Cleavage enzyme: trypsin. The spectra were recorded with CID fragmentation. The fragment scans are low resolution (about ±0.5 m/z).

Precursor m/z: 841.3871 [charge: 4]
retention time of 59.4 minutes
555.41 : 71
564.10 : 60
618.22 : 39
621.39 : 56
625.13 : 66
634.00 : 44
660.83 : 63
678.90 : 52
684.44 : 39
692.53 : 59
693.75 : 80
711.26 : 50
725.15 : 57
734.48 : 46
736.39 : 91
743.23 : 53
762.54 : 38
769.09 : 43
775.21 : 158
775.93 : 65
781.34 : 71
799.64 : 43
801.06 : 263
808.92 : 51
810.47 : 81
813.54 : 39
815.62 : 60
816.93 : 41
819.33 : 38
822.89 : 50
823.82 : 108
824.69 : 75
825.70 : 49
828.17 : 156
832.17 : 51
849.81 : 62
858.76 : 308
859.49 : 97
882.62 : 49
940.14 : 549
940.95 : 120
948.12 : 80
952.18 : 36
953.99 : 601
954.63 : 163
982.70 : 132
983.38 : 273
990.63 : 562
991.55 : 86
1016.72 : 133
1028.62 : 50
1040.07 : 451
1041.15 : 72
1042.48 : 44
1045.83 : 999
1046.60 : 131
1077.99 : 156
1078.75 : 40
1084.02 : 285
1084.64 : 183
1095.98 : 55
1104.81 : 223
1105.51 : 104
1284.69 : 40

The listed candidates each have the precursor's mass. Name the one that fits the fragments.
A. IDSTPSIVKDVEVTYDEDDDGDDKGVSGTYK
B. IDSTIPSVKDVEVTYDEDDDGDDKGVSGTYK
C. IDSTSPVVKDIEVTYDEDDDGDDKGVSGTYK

Select C (IDSTSPVVKDIEVTYDEDDDGDDKGVSGTYK).

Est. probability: 99%
Fragment matches: y5 = 555.41, y7 = 711.26, y14²⁺ = 736.39, y15²⁺ = 801.06, y16²⁺ = 858.76, y17²⁺ = 940.14, y26³⁺ = 953.99, y9 = 954.63, y18²⁺ = 990.63, y28³⁺ = 1016.72, y19²⁺ = 1040.07, b10 = 1042.48, y29³⁺ = 1045.83, y30³⁺ = 1084.02, y20²⁺ = 1104.81, b12 = 1284.69